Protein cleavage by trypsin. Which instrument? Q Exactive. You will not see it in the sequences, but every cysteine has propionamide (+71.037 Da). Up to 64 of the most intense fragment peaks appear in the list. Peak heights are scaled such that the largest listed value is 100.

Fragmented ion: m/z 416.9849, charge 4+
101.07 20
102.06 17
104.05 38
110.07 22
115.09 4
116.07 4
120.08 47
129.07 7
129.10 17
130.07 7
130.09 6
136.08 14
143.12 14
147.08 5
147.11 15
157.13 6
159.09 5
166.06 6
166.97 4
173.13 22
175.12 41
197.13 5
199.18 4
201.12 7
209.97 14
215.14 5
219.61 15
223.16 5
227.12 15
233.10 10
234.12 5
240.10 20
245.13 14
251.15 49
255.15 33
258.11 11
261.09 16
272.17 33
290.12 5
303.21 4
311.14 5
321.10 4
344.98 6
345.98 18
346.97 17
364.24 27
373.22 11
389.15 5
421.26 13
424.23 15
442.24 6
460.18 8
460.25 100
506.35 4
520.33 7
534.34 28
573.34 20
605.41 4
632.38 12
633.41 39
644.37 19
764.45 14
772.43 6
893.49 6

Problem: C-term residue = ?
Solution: Arginine, i.e. R.

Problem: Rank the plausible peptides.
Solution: LHILGVMEQAISTPR
Certainty: almost certain

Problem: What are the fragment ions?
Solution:
immonium Q 101.07
immonium E 102.06
immonium M 104.05
immonium H 110.07
internal IS-CO 173.13
y(1) 175.12
internal IS 201.12
a(2) 223.16
internal ME-CO 233.10
internal EQ-H2O 240.10
b(2) 251.15
y(2)-NH3 255.15
internal EQ 258.11
internal ME 261.09
y(2) 272.17
b(3) 364.24
y(3) 373.22
internal MEQ 389.15
internal HILG 421.26
y(4)-H2O 442.24
internal MEQA 460.18
y(4) 460.25
b(5) 534.34
y(5) 573.34
a(6) 605.41
b(6) 633.41
y(6) 644.37
b(7) 764.45
y(7) 772.43
b(8) 893.49

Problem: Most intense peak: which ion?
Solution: The ion observed at m/z 460.25 is y(4). It represents the last 4 residues (STPR), charge 1+.